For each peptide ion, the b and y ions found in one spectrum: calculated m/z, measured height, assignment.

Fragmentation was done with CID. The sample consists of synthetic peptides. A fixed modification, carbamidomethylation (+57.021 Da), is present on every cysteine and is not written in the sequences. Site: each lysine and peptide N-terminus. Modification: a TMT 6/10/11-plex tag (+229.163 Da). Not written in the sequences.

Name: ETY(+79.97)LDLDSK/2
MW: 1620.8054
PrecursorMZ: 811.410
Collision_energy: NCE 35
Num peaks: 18
346.213 1 y4^2+
359.213 13 b1
376.276 21 y1
460.260 3 b2
463.308 100 y2
578.335 10 y3
581.783 2 y7^2+
632.307 2 y8^2+
691.419 59 y4
703.290 7 b3
816.374 3 b4
919.530 8 y6
931.401 64 b5
1044.485 9 b6
1159.512 83 b7
1162.559 4 y7
1246.544 8 b8
1263.607 14 y8

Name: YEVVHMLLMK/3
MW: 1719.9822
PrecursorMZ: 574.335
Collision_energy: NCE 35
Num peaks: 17
376.276 26 y1
429.240 100 b5^2+
432.766 2 y5^2+
494.760 94 b6^2+
501.296 7 y6^2+
507.316 60 y2
522.276 3 b2
551.302 100 b7^2+
600.364 2 y8^2+
607.844 67 b8^2+
620.400 51 y3
621.345 19 b3
673.364 9 b9^2+
720.413 32 b4
733.484 38 y4
857.472 7 b5
864.525 16 y5

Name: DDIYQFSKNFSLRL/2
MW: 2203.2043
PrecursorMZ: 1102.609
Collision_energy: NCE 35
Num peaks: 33
345.197 11 b1
460.224 22 b2
488.319 2 y4
573.308 10 b3
597.364 1 y8^2+
635.388 3 y5
670.898 3 y9^2+
728.398 3 b8^2+
734.927 6 y10^2+
736.371 8 b4
749.430 7 y6
785.419 6 b9^2+
816.459 20 y11^2+
858.953 6 b10^2+
864.430 22 b5
873.001 39 y12^2+
902.470 8 b11^2+
930.514 100 y13^2+
959.012 9 b12^2+
1011.498 11 b6
1037.062 49 b13^2+
1106.688 2 y7
1193.720 13 y8
1340.789 16 y9
1455.788 3 b8
1468.847 9 y10
1569.831 3 b9
1631.911 12 y11
1716.900 3 b10
1744.995 12 y12
1803.932 1 b11
1860.022 7 y13
1917.016 2 b12

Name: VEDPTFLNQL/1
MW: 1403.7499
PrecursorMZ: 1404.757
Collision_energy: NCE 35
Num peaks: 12
458.281 9 b2
573.308 100 b3
634.356 1 y5
670.361 2 b4
771.409 11 b5
832.456 17 y7
918.477 31 b6
947.483 2 y8
1031.561 43 b7
1076.526 1 y9
1145.604 32 b8
1273.663 46 b9

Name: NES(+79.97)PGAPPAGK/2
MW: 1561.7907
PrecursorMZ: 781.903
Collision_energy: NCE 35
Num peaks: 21
344.213 6 b1
376.276 20 y1
413.753 1 y7^2+
433.297 6 y2
473.256 11 b2
504.334 4 y3
601.387 9 y4
610.300 2 y10^2+
640.254 9 b3
698.440 100 y5
737.307 25 b4
769.477 7 y6
794.328 5 b5
826.498 4 y7
865.365 54 b6
923.551 83 y8
962.418 4 b7
1059.471 3 b8
1090.550 2 y9
1130.508 2 b9
1187.530 6 b10

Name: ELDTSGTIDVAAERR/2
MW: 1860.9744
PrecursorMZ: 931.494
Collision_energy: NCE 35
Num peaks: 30
331.220 9 y2
359.213 8 b1
472.297 7 b2
544.296 2 y10^2+
587.324 80 b3
587.812 12 y11^2+
602.337 2 y5
638.336 24 y12^2+
688.371 4 b4
695.850 1 y13^2+
701.405 64 y6
752.392 20 y14^2+
775.404 5 b5
816.432 5 y7
832.425 3 b6
844.439 30 b14^2+
933.473 2 b7
1030.564 1 y9
1046.557 5 b8
1087.585 3 y10
1161.584 100 b9
1174.617 1 y11
1260.652 5 b10
1275.665 39 y12
1331.689 3 b11
1390.692 1 y13
1402.726 3 b12
1503.776 3 y14
1531.769 11 b13
1687.870 19 b14

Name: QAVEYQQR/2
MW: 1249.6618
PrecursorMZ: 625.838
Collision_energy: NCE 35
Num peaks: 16
303.178 3 y2
358.229 22 b1
362.175 3 y5^2+
411.709 3 y6^2+
429.266 19 b2
431.236 1 y3
447.227 3 y7^2+
528.334 30 b3
594.299 100 y4
657.377 57 b4
723.342 9 y5
820.440 28 b5
822.410 25 y6
893.448 36 y7
948.499 15 b6
1076.557 20 b7

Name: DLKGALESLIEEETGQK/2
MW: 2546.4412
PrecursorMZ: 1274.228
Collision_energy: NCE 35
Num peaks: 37
376.276 6 y1
458.281 3 b2
504.334 3 y2
561.356 10 y3
636.882 1 b8^2+
662.403 19 y4
693.424 2 b9^2+
749.966 2 b10^2+
791.446 15 y5
814.487 5 b11^2+
815.539 19 b3
838.451 2 y13^2+
866.962 2 y14^2+
872.561 7 b4
879.008 4 b12^2+
920.489 27 y6
943.598 19 b5
1022.564 4 b15^2+
1045.591 12 y15^2+
1049.531 29 y7
1056.682 19 b6
1086.594 7 b16^2+
1102.133 100 y16^2+
1162.615 16 y8
1185.724 47 b7
1275.699 2 y9
1362.731 38 y10
1385.840 15 b9
1491.774 15 y11
1498.925 29 b10
1604.858 18 y12
1627.967 28 b11
1675.895 7 y13
1732.917 33 y14
1757.010 20 b12
1886.052 21 b13
1987.100 10 b14

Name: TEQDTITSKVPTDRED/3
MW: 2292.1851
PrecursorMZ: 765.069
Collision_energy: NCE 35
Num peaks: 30
331.218 4 b1
366.662 1 y6^2+
416.196 1 y7^2+
419.188 33 y3
460.260 8 b2
534.215 3 y4
588.319 7 b3
594.825 5 y8^2+
635.263 1 y5
638.341 6 y9^2+
688.865 16 y10^2+
703.346 74 b4
731.911 38 b9^2+
732.316 72 y6
745.407 10 y11^2+
781.445 27 b10^2+
795.930 100 y12^2+
804.394 11 b5
829.972 1 b11^2+
831.384 12 y7
853.444 6 y13^2+
880.496 4 b12^2+
917.478 16 b6
938.009 98 b13^2+
981.995 11 y15^2+
1018.525 4 b7
1105.557 1 b8
1275.674 3 y9
1376.722 3 y10
1489.806 1 y11